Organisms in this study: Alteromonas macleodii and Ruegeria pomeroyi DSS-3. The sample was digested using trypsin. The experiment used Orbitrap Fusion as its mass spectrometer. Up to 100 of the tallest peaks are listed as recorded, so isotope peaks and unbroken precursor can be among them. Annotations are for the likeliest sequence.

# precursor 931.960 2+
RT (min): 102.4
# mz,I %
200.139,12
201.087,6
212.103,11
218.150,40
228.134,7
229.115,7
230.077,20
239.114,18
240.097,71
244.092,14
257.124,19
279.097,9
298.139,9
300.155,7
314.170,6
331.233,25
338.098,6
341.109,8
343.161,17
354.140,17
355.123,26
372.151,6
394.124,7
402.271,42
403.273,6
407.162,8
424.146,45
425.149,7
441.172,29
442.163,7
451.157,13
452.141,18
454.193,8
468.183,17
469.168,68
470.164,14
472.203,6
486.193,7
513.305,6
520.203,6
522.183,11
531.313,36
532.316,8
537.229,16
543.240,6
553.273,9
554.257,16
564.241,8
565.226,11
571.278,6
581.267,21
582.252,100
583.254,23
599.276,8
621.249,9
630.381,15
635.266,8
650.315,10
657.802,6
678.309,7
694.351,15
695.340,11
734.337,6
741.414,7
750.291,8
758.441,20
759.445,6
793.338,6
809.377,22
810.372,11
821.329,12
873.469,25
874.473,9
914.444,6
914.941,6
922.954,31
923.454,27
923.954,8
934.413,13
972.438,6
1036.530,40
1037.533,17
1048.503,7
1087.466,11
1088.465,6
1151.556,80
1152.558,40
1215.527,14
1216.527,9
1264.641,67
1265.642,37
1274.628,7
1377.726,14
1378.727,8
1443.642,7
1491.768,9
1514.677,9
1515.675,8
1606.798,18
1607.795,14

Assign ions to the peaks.
200.139 = y2-H2O, 201.087 = EA internal, 218.150 = y2, 228.134 = NL internal, 230.077 = DN internal, 239.114 = b2-H2O, 240.097 = b2-NH3, 244.092 = QD internal, 257.124 = b2, 279.097 = DY internal, 300.155 = VEA internal, 314.170 = EAL internal, 331.233 = y3, 343.161 = DNL internal, 354.140 = b3-H2O, 355.123 = b3-NH3, 372.151 = b3, 394.124 = DYD internal, 402.271 = y4, 403.273 = y4 M+1, 468.183 = b4-H2O, 469.168 = b4-NH3, 472.203 = DQVE internal, 486.193 = b4, 513.305 = y5-H2O, 522.183 = DYDQ internal, 531.313 = y5, 532.316 = y5 M+1, 571.278 = a5, 581.267 = b5-H2O, 582.252 = b5-NH3, 583.254 = b5-NH3 M+1, 599.276 = b5, 630.381 = y6, 694.351 = b6-H2O, 695.340 = b6-NH3, 741.414 = y7-NH3, 758.441 = y7, 759.445 = y7 M+1, 809.377 = b7-H2O, 873.469 = y8, 874.473 = y8 M+1, 922.954 = precursor-H2O^2, 923.454 = precursor-H2O^2 M+1, 923.954 = precursor-H2O^2 M+2, 972.438 = b8-H2O, 1036.530 = y9, 1037.533 = y9 M+1, 1087.466 = b9-H2O, 1088.465 = b9-H2O M+1, 1151.556 = y10, 1152.558 = y10 M+1, 1215.527 = b10-H2O, 1216.527 = b10-H2O M+1, 1264.641 = y11, 1265.642 = y11 M+1, 1377.726 = y12, 1378.727 = y12 M+1, 1443.642 = b12-H2O, 1491.768 = y13, 1514.677 = b13-H2O, 1515.675 = b13-H2O M+1, 1606.798 = y14, 1607.795 = y14 M+1

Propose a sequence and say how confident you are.
QQDNLLDYDQVEALAK [confident]